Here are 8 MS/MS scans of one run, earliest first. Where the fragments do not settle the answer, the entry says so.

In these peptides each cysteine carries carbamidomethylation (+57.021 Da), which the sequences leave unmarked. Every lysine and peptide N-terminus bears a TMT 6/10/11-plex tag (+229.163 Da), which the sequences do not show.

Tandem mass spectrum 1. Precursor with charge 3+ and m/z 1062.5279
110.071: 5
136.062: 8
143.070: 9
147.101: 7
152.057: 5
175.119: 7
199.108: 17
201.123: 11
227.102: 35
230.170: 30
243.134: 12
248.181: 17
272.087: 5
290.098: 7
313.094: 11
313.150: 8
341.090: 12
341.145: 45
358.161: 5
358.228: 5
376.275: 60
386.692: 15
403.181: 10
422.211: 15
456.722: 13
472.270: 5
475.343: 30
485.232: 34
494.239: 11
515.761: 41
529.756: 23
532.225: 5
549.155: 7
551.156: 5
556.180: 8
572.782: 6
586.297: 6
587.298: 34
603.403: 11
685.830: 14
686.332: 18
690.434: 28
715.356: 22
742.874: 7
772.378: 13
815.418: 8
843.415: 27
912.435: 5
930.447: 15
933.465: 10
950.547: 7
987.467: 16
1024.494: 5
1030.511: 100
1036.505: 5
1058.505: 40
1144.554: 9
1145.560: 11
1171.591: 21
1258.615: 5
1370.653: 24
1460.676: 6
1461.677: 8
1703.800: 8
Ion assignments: 376.275 is y(1), 475.343 is y(2), 603.403 is y(3), 690.434 is y(4), 933.465 is y(5), 1030.511 is y(6), 515.761 is y(6)++, 1144.554 is y(7), 572.782 is y(7)++, 1370.653 is y(9), 685.830 is y(9)++, 358.228 is b(2), 472.270 is b(3), 587.298 is b(4), 715.356 is b(5), 772.378 is b(6), 843.415 is b(7), 930.447 is b(8), 987.467 is b(9), 1058.505 is b(10), 1171.591 is b(11), 1258.615 is b(12), 1460.676 is b(14), 912.435 is b(8)-H2O, 815.418 is a(7), 199.108 is internal-PE-CO, 201.123 is internal-LS, 227.102 is internal-PE, 243.134 is internal-LE, 272.087 is internal-SSD-H2O, 290.098 is internal-SSD, 313.094 is internal-PY[+79.9663]-CO, 341.090 is internal-PY[+79.9663], 341.145 is internal-PEN, 358.161 is internal-DLE, 403.181 is internal-LSSD, 556.180 is internal-PY[+79.9663]SQ, 230.170 is tag ion, 686.332 is y(9)++ isotope, 1145.560 is y(7) isotope, 1461.677 is b(14) isotope
ID: GANDQGASGALSSDLELPENPY[+79.9663]SQVK
Estimated probability: 0.90
Modified residues: phosphorylation on Y22; Share of listed intensity explained: 78%; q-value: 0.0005; Species: Homo sapiens; Neutral mass: 3184.562 Da; Order not fixed by the main ion series: G1-A2, S13-D14, L15-L17, P18-E19

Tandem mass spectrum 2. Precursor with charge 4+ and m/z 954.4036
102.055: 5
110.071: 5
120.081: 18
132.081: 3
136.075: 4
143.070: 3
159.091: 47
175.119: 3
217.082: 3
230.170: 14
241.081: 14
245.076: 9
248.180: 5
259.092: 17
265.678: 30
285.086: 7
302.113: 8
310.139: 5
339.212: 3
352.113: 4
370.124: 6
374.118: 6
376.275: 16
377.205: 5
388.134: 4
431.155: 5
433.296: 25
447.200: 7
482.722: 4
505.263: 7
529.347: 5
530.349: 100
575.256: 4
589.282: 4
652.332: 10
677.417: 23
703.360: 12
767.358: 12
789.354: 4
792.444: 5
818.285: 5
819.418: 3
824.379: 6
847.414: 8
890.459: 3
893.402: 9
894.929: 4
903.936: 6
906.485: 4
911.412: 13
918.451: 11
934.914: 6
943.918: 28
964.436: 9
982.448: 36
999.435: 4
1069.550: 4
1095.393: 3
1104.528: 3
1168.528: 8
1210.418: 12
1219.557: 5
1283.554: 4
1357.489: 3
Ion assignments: 376.275 is y(1), 433.296 is y(2), 530.349 is y(3), 265.678 is y(3)++, 677.417 is y(4), 339.212 is y(4)++, 792.444 is y(5), 906.485 is y(6), 1069.550 is y(7), 789.354 is y(10)++, 943.918 is y(13)++, 377.205 is b(1), 505.263 is b(3), 652.332 is b(4), 767.358 is b(5), 824.379 is b(6), 911.412 is b(7), 982.448 is b(8), 1168.528 is b(9), 1283.554 is b(10), 934.914 is y(13)-H2O++, 999.435 is y(14)-H2O++, 703.360 is b(5)-CH4SO, 847.414 is b(7)-CH4SO, 893.402 is b(7)-H2O, 918.451 is b(8)-CH4SO, 964.436 is b(8)-H2O, 1104.528 is b(9)-CH4SO, 1219.557 is b(10)-CH4SO, 217.082 is internal-DE-CO, 241.081 is internal-EE-H2O, 245.076 is internal-DE, 259.092 is internal-EE, 302.113 is internal-WD, 310.139 is internal-PPD, 370.124 is internal-EEE-H2O, 374.118 is internal-DEE, 388.134 is internal-EEE, 431.155 is internal-WDE, 447.200 is internal-PPDH, 575.256 is internal-PPDHQ, 818.285 is internal-PPDHQY[+79.9663], 102.055 is E immonium, 110.071 is H immonium, 120.081 is F immonium, 136.075 is Y immonium, 159.091 is W immonium, 230.170 is tag ion
ID: M[+15.9949]AGFDGSAWDEEEEEPPDHQY[+79.9663]YNDFPGK
Estimated probability: 0.90
Competing matches: M[+15.9949]AGFDGSAWDEEEEEPPDHQYY[+79.9663]NDFPGK (0.05)
Modified residues: oxidation on M1 and phosphorylation on Y21; Share of listed intensity explained: 89%; Species: Homo sapiens; Neutral mass: 3813.585 Da; Order not fixed by the main ion series: A2-G3, P16-D18, H19-Y21

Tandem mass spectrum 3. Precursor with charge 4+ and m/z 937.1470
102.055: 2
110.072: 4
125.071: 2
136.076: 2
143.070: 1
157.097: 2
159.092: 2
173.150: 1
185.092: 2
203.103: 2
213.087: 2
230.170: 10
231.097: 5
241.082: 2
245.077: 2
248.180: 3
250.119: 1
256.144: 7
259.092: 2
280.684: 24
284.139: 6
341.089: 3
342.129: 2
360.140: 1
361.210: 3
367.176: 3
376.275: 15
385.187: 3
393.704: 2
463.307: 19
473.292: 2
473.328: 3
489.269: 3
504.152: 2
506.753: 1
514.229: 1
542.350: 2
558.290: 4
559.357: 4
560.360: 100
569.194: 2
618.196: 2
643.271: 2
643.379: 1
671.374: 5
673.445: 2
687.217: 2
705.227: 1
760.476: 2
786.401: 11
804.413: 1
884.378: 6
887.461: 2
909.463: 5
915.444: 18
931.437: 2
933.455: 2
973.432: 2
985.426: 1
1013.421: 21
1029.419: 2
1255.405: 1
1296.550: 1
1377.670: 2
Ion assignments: 376.275 is y(1), 463.307 is y(2), 560.360 is y(3), 280.684 is y(3)++, 673.445 is y(4), 760.476 is y(5), 1377.670 is y(9), 973.432 is y(15)++, 361.210 is b(1), 489.269 is b(2), 884.378 is b(5), 1013.421 is b(6), 542.350 is y(3)-H2O, 558.290 is b(3)-H3PO4, 671.374 is b(4)-H3PO4, 786.401 is b(5)-H3PO4, 915.444 is b(6)-H3PO4, 985.426 is a(6), 157.097 is internal-PS-CO, 185.092 is internal-PS, 203.103 is internal-TE-CO, 213.087 is internal-TE-H2O, 231.097 is internal-TE, 241.082 is internal-EE-H2O, 245.077 is internal-DE, 259.092 is internal-EE, 341.089 is internal-PY[+79.9663], 342.129 is internal-DEP, 360.140 is internal-TEE, 504.152 is internal-PY[+79.9663]Y, 618.196 is internal-PY[+79.9663]YN, 705.227 is internal-PY[+79.9663]YNS, 102.055 is E immonium, 110.072 is H immonium, 136.076 is Y immonium, 159.092 is W immonium, 230.170 is tag ion
ID: MQS[+79.9663]LDEPW[+15.9949]TEEEGDGSDHPY[+79.9663]YNSIPSK
Estimated probability: 0.55
Competing matches: MQS[+79.9663]LDEPWTEEEGDGSDH[+15.9949]PY[+79.9663]YNSIPSK (0.40)
Species: Homo sapiens; Neutral mass: 3744.559 Da

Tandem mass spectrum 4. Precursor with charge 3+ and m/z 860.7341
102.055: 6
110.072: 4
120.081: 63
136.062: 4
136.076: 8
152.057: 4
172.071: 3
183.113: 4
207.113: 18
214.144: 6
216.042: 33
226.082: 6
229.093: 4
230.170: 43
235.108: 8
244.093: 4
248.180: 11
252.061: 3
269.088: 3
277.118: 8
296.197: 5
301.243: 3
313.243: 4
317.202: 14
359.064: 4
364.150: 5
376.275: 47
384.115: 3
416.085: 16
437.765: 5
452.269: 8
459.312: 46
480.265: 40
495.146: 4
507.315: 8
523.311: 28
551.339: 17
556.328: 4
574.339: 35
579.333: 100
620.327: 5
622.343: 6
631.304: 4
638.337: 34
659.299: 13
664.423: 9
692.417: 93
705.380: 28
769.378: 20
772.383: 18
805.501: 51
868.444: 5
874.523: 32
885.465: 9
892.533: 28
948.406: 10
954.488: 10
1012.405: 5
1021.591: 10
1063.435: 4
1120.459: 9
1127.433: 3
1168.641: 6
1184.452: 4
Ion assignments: 376.275 is y(1), 523.311 is y(2), 638.337 is y(3), 769.378 is y(4), 1012.405 is y(5), 1127.433 is y(6), 1184.452 is y(7), 317.202 is b(1), 480.265 is b(2), 579.333 is b(3), 692.417 is b(4), 805.501 is b(5), 892.533 is b(6), 1168.641 is b(8), 459.312 is y(2)-CH4SO, 574.339 is y(3)-CH4SO, 620.327 is y(3)-H2O, 705.380 is y(4)-CH4SO, 948.406 is y(5)-CH4SO, 1063.435 is y(6)-CH4SO, 1120.459 is y(7)-CH4SO, 874.523 is b(6)-H2O, 1021.591 is b(7)-H2O, 452.269 is a(2), 551.339 is a(3), 664.423 is a(4), 172.071 is internal-NG, 207.113 is internal-SF-CO, 226.082 is internal-EN-H2O, 229.093 is internal-NN, 235.108 is internal-SF, 244.093 is internal-EN, 277.118 is internal-FE, 359.064 is internal-DY[+79.9663], 364.150 is internal-SFE, 416.085 is internal-GDY[+79.9663], 102.055 is E immonium, 120.081 is F immonium, 136.076 is Y immonium, 216.042 is Y(ph) immonium, 230.170 is tag ion
ID: SYVILSFENNGDY[+79.9663]MDM[+15.9949]K
Estimated probability: 0.98
Modified residues: phosphorylation on Y13 and oxidation on M16; Share of listed intensity explained: 87%; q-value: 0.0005; Species: Homo sapiens; Neutral mass: 2579.180 Da; Order not fixed by the main ion series: F7-E8

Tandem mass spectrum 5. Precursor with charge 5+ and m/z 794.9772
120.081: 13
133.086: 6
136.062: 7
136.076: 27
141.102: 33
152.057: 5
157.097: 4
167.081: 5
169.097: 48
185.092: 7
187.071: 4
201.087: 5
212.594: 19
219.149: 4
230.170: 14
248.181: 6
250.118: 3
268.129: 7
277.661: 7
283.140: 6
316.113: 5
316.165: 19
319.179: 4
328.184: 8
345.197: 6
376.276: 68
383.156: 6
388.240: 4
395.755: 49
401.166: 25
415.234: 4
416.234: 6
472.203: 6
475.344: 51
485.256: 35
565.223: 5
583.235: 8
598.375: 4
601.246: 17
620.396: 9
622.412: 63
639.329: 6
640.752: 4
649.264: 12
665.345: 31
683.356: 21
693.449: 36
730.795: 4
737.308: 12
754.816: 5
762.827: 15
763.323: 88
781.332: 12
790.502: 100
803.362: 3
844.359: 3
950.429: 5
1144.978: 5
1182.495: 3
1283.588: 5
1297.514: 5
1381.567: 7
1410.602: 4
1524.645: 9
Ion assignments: 376.276 is y(1), 475.344 is y(2), 622.412 is y(3), 693.449 is y(4), 790.502 is y(5), 395.755 is y(5)++, 345.197 is b(1), 416.234 is b(2), 583.235 is b(3), 781.332 is b(5), 1381.567 is b(11), 485.256 is b(3)-H3PO4, 565.223 is b(3)-H2O, 683.356 is b(5)-H3PO4, 763.323 is b(5)-H2O, 1283.588 is b(11)-H3PO4, 388.240 is a(2), 141.102 is internal-PA-CO, 157.097 is internal-PS-CO, 167.081 is internal-PS-H2O, 169.097 is internal-PA, 185.092 is internal-PS, 187.071 is internal-DA, 201.087 is internal-AE, 283.140 is internal-PAN, 316.113 is internal-DAE, 316.165 is internal-PAF, 401.166 is internal-PSTD, 415.234 is internal-PAFV, 472.203 is internal-PSTDA, 601.246 is internal-PSTDAE, 120.081 is F immonium, 136.076 is Y immonium, 230.170 is tag ion
ID: DAS[+79.9663]PTPSTDAEYPANGSGADRIY[+79.9663]DLNIPAFVK
Estimated probability: 0.50
Competing matches: DAS[+79.9663]PTPSTDAEY[+79.9663]PANGSGADRIYDLNIPAFVK (0.25); DAS[+79.9663]PTPSTDAEYPANGS[+79.9663]GADRIYDLNIPAFVK (0.15)
Species: Homo sapiens; Neutral mass: 3969.850 Da

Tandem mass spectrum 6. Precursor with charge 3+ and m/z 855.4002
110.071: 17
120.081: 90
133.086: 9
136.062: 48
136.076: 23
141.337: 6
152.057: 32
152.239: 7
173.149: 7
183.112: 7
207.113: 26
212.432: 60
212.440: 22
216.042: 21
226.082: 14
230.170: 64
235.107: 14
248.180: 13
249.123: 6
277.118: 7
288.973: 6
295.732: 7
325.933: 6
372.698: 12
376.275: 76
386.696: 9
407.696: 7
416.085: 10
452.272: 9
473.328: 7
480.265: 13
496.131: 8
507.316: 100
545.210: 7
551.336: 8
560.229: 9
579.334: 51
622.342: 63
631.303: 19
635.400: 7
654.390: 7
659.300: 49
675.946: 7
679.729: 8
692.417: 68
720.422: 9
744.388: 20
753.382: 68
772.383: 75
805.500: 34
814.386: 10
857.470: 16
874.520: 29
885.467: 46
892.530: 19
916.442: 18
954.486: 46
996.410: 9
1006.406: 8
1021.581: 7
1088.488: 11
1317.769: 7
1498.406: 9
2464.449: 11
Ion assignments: 376.275 is y(1), 507.316 is y(2), 622.342 is y(3), 753.382 is y(4), 996.410 is y(5), 480.265 is b(2), 579.334 is b(3), 692.417 is b(4), 805.500 is b(5), 892.530 is b(6), 874.520 is b(6)-H2O, 1021.581 is b(7)-H2O, 452.272 is a(2), 551.336 is a(3), 207.113 is internal-SF-CO, 235.107 is internal-SF, 249.123 is internal-FE-CO, 277.118 is internal-FE, 416.085 is internal-GDY[+79.9663], 120.081 is F immonium, 136.076 is Y immonium, 216.042 is Y(ph) immonium, 230.170 is tag ion
ID: SYVILSFENNGDY[+79.9663]MDMK
Estimated probability: 0.50
Competing matches: SY[+79.9663]VILSFENNGDYMDMK (0.25); SYVILS[+79.9663]FENNGDYMDMK (0.25)
Species: Homo sapiens; Neutral mass: 2563.179 Da

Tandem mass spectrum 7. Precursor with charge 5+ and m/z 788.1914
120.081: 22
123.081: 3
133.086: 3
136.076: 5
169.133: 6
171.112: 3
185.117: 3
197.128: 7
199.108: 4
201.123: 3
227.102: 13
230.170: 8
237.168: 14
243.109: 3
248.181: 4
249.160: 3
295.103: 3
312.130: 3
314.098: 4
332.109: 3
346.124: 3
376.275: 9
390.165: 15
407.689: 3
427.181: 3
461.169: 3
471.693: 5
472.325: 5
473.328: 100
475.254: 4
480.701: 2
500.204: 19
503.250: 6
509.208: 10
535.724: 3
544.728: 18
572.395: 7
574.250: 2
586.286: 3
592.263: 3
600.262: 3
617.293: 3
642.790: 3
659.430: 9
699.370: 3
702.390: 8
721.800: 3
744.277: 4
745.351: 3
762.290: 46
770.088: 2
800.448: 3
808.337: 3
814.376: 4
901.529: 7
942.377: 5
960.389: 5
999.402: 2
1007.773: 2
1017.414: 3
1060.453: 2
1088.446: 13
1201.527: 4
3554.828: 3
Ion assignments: 376.275 is y(1), 473.328 is y(2), 237.168 is y(2)++, 572.395 is y(3), 659.430 is y(4), 901.529 is y(6), 702.390 is y(10)++, 800.448 is y(12)++, 762.290 is b(4), 960.389 is b(6), 1017.414 is b(7), 1088.446 is b(8), 1201.527 is b(9), 744.277 is b(4)-H2O, 942.377 is b(6)-H2O, 999.402 is b(7)-H2O, 1060.453 is a(8), 169.133 is internal-PV-CO, 171.112 is internal-PT-CO, 197.128 is internal-PV, 199.108 is internal-PT, 201.123 is internal-SI, 227.102 is internal-PE, 243.109 is internal-NQ, 314.098 is internal-EDS-H2O, 332.109 is internal-EDS, 346.124 is internal-TED, 390.165 is internal-PEY, 503.250 is internal-PEYI, 586.286 is internal-PVPEY, 617.293 is internal-PEYIN, 699.370 is internal-PVPEYI, 745.351 is internal-PEYINQ, 120.081 is F immonium, 136.076 is Y immonium, 230.170 is tag ion
ID: Y[+79.9663]SSDPTGALTEDSIDDTFLPVPEYINQSVPK
Estimated probability: 0.90
Modified residues: phosphorylation on Y1; Share of listed intensity explained: 74%; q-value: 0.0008; Species: Homo sapiens; Neutral mass: 3935.921 Da; Order not fixed by the main ion series: Y1-D4, P5-T6, T10-L19, P20-V21, P22-I25, N26-Q27

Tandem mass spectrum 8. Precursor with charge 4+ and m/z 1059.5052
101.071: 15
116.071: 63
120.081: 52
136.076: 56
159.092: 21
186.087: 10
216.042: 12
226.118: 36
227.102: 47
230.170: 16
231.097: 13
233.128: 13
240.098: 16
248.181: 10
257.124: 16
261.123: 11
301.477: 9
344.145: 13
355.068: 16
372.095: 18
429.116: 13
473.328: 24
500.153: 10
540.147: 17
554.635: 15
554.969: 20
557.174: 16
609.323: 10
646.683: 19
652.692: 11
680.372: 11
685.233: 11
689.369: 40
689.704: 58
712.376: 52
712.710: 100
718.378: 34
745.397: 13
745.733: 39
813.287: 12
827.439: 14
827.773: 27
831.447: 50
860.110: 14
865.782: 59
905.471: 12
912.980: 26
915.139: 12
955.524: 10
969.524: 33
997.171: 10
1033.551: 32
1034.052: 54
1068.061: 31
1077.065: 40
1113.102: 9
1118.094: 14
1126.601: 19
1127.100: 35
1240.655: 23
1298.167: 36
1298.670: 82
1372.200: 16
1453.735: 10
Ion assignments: 116.071 is y(1), 831.447 is b(10)++, 554.635 is b(10)+++, 912.980 is b(11)++, 969.524 is b(12)++, 646.683 is b(12)+++, 1033.551 is b(13)++, 689.369 is b(13)+++, 1077.065 is b(14)++, 718.378 is b(14)+++, 1126.601 is b(15)++, 1240.655 is b(17)++, 827.439 is b(17)+++, 1298.167 is b(18)++, 865.782 is b(18)+++, 226.118 is y(2)-H2O, 227.102 is y(2)-NH3, 1068.061 is b(14)-H2O++, 1118.094 is b(15)-NH3++, 186.087 is internal-GQ, 231.097 is internal-TE, 257.124 is internal-QQ, 344.145 is internal-LDD, 101.071 is Q immonium, 120.081 is F immonium, 136.076 is Y immonium, 216.042 is Y(ph) immonium, 230.170 is tag ion, 554.969 is b(10)+++ isotope, 689.704 is b(13)+++ isotope, 827.773 is b(17)+++ isotope, 1034.052 is b(13)++ isotope, 1127.100 is b(15)++ isotope, 1298.670 is b(18)++ isotope
ID: EKAEERPTFDYLQSVLDDFY[+79.9663]TATEGQYQQQP
Estimated probability: 0.45
Competing matches: EKAEERPTFDYLQSVLDDFYTATEGQY[+79.9663]QQQP (0.40)
Species: Homo sapiens; Neutral mass: 4233.992 Da

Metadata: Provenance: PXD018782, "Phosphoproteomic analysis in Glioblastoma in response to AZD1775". The sample was sourced from Homo sapiens. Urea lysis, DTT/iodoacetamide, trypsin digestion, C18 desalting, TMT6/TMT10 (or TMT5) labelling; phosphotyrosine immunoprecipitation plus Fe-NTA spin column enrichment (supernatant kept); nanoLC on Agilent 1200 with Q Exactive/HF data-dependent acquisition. Conditions of this sample: strain: patient-derived xenograft line GBM84; material: glioblastoma xenograft tumour tissue; health: glioblastoma; method: TMT10plex labelling. Digestion was done with trypsin. The experiment used HCD for fragmentation.